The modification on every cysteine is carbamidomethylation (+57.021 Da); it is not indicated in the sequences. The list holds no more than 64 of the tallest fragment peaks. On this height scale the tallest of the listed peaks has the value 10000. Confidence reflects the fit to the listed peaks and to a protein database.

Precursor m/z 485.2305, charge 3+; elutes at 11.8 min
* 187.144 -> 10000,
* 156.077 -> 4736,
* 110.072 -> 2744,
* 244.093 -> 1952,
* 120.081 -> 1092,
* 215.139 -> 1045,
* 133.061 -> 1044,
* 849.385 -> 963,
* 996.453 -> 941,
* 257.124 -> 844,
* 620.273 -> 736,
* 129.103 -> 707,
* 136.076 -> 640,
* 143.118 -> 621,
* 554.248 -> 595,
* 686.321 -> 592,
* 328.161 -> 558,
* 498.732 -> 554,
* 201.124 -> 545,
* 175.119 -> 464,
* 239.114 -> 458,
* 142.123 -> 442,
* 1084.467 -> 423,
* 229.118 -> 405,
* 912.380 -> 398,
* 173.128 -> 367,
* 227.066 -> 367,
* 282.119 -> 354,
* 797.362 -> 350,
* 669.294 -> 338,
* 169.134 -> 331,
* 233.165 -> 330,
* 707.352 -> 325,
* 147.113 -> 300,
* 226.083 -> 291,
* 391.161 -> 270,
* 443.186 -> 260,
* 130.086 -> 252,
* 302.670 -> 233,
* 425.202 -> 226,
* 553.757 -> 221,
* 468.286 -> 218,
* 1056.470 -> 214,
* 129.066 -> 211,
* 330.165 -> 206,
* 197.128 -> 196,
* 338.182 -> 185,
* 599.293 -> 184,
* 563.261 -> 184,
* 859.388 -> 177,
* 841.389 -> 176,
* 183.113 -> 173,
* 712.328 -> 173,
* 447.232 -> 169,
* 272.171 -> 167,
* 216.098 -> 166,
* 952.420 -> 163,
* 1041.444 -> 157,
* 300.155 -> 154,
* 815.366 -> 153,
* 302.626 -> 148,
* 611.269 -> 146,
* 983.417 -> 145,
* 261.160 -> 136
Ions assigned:
m/z 156.077: y1
m/z 257.124: y2
m/z 129.066: y2++
m/z 328.161: y3
m/z 443.186: y4
m/z 599.293: y5
m/z 686.321: y6
m/z 849.385: y7
m/z 996.453: y8
m/z 498.732: y8++
m/z 620.273: y10++
m/z 215.139: b2
m/z 330.165: b3
m/z 239.114: y2-H2O
m/z 669.294: y6-NH3
m/z 553.757: y9-H2O++
m/z 554.248: y9-NH3++
m/z 611.269: y10-H2O++
m/z 197.128: b2-H2O
m/z 187.144: a2
m/z 201.124: int(LD-CO)
m/z 216.098: int(DQ-CO)
m/z 229.118: int(LD)
m/z 244.093: int(DQ)
m/z 391.161: int(DQF)
m/z 110.072: immonium H
m/z 120.081: immonium F
m/z 136.076: immonium Y
Ranked matches:
1. TLDQFYSRDATH - 0.99
Mods: none; Formula: C63H92N18O22; Monoisotopic mass: 1452.6634 Da; Share of listed intensity explained: 75%; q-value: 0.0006; Residues whose order the peaks leave open: T1-L2

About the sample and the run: Organism: Brachypodium distachyon. Protease used: trypsin. Recorded with HCD fragmentation (instrument: Q Exactive HF).